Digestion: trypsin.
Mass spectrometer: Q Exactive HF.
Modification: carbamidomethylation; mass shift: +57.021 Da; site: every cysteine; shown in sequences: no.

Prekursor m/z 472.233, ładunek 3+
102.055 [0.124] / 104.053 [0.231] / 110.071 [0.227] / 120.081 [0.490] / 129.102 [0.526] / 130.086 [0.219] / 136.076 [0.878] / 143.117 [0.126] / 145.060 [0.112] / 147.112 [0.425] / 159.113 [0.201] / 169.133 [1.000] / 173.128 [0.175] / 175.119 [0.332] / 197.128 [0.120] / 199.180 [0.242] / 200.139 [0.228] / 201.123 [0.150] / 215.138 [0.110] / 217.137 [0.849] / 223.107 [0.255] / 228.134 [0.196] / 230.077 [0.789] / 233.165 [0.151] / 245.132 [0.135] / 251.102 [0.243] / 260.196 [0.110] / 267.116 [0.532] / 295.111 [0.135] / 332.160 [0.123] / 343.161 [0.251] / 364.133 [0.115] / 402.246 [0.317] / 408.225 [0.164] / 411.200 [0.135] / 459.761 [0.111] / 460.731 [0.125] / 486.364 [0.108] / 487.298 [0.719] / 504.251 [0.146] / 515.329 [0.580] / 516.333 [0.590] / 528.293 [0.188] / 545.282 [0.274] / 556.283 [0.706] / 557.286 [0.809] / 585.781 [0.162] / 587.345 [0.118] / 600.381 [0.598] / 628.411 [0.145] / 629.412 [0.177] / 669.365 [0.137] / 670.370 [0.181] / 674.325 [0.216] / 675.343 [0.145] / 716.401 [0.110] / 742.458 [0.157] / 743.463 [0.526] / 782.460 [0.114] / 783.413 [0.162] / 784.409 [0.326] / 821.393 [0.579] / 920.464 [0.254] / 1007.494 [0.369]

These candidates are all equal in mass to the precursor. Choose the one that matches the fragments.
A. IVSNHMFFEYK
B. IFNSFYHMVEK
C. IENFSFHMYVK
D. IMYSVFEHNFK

The answer is D, IMYSVFEHNFK.

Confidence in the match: 99%
Peak assignments:
102.055: immonium E
104.053: immonium M
110.071: immonium H
120.081: immonium F
129.102: y1-H2O
130.086: y1-NH3
136.076: immonium Y
147.112: y1
217.137: a2
245.132: b2
408.225: y3
411.200: y6++
460.731: y7++
504.251: y8++
545.282: y4
585.781: y9++
674.325: y5
821.393: y6
920.464: y7
1007.494: y8
Likely co-fragmented peptide: RVDGAGINIINLR [z=3] - y1 175.119, y3 402.246, y4 515.329, b6 556.283, y5 628.411, b7 669.365, y6 742.458, b8 783.413